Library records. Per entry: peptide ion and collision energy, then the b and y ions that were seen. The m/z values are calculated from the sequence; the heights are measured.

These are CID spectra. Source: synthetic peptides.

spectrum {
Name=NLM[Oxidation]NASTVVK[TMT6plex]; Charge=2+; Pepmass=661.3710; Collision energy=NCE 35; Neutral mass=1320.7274
[475.344,100] [y2]
[376.276,54] [y1]
[762.492,40] [y5]
[560.250,29] [b5]
[847.398,25] [b8]
[574.413,22] [y3]
[947.572,22] [y7]
[675.460,19] [y4]
[946.466,19] [b9]
[547.807,13] [y8^2]
[647.282,13] [b6]
[833.529,8] [y6]
[474.290,6] [y7^2]
[748.329,6] [b7]
[375.170,5] [b3]
[604.350,5] [y9^2]
[489.213,3] [b4]
[1094.608,3] [y8]
}

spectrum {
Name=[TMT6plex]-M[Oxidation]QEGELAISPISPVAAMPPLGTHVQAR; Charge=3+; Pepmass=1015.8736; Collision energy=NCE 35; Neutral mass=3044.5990
[1075.601,100] [y10]
[1117.576,38] [b8]
[1204.608,30] [b9]
[538.304,22] [y10^2]
[1206.641,18] [y11]
[978.548,10] [y9]
[1277.678,10] [y12]
[1414.745,10] [b11]
[1501.777,9] [b12]
[820.371,8] [b5]
[921.506,8] [y18^2]
[933.455,8] [b6]
[1544.837,7] [y15]
[768.411,6] [y7]
[1004.492,6] [b7]
[634.307,5] [b3]
[772.922,5] [y15^2]
[1348.715,5] [y13]
[603.824,4] [y11^2]
[1971.013,4] [b17]
[473.283,3] [y4]
[489.778,3] [y9^2]
[724.396,3] [y14^2]
[816.438,3] [y16^2]
[881.495,3] [y8]
[965.022,3] [y19^2]
[1336.703,3] [b24^2]
[610.342,2] [y5]
[674.861,2] [y13^2]
[711.390,2] [y6]
[872.980,2] [y17^2]
[1400.732,2] [b25^2]
[1436.251,2] [b26^2]
[1447.784,2] [y14]
[1631.869,2] [y16]
[1842.005,2] [y18]
[505.264,1] [b2]
[691.328,1] [b4]
[1057.083,1] [y21^2]
[1113.625,1] [y22^2]
[1287.169,1] [b23^2]
[1335.208,1] [y26^2]
[1839.972,1] [b16]
}

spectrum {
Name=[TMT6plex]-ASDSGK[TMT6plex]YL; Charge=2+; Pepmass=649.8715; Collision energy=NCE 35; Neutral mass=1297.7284
[503.266,100] [b3]
[796.477,86] [y5]
[584.324,41] [b7^2]
[502.792,26] [b6^2]
[998.536,17] [y7]
[301.207,9] [b1]
[911.504,7] [y6]
[388.239,6] [b2]
[709.445,6] [y4]
[590.298,5] [b4]
}

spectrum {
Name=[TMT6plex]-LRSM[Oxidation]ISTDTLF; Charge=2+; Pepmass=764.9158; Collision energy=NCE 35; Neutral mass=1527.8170
[733.423,100] [b4]
[575.310,18] [b8^2]
[682.376,15] [b10^2]
[625.834,11] [b9^2]
[593.792,6] [y10^2]
[683.325,1] [y6]
}

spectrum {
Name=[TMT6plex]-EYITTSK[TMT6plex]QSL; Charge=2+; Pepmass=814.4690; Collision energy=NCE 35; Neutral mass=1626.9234
[705.406,100] [b8^2]
[993.578,88] [y7]
[748.922,67] [b9^2]
[635.360,59] [b3]
[641.376,56] [b7^2]
[522.276,54] [b2]
[791.482,49] [y5]
[1269.725,49] [y9]
[736.408,44] [b4]
[359.213,41] [b1]
[1106.662,40] [y8]
[892.530,34] [y6]
[704.450,21] [y4]
[837.456,10] [b5]
[924.488,10] [b6]
[1281.745,3] [b7]
[553.835,1] [y8^2]
}

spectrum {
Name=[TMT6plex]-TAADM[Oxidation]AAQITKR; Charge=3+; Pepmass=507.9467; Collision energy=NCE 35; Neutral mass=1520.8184
[588.319,100] [b4]
[645.404,100] [y5]
[404.262,75] [y3]
[467.761,75] [y8^2]
[674.361,75] [b11^2]
[473.292,63] [b3]
[517.346,63] [y4]
[716.441,50] [y6]
[175.119,38] [y1]
[358.724,38] [y6^2]
[394.243,25] [y7^2]
[402.255,25] [b2]
[735.354,25] [b5]
[787.478,25] [y7]
[806.392,25] [b6]
[303.214,12] [y2]
[877.429,12] [b7]
}

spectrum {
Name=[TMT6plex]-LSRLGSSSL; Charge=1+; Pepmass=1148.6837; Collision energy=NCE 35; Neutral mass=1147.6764
[1017.589,100] [b8]
[586.387,60] [b3]
[806.437,32] [y8]
[930.557,28] [b7]
[719.405,19] [y7]
[430.286,16] [b2]
[343.254,14] [b1]
[699.471,14] [b4]
[756.493,12] [b5]
[843.525,12] [b6]
[563.304,3] [y6]
}